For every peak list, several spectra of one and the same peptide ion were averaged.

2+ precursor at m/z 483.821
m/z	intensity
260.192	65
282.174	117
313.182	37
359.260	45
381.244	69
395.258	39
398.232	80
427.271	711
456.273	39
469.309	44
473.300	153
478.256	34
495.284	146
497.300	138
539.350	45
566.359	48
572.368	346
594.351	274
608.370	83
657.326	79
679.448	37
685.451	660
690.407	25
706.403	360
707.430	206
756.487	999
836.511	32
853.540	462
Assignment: LPAIVNVLK - 0.99
Molecular formula: C46H83N11O11
Assigned peaks: 260.192 = y2 +LK, 359.260 = y3 +V, 473.300 = y4 +N, 572.368 = y5 +V, 685.451 = y6 +I, 756.487 = y7 +A, 853.540 = y8 +P, 427.271 = y8^2+, 282.174 = b3 +LPA, 395.258 = b4 +I, 608.370 = b6 +VN, 707.430 = b7 +V, 456.273 = y4-17, 836.511 = y8-17, 690.407 = b7-17, 679.448 = a7, 313.182 = internal VNV, 381.244 = internal PAIV, 398.232 = internal AIVN, 495.284 = internal PAIVN, 594.351 = internal PAIVNV

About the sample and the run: Origin (species): Zea mays. Ions fragmented via CID.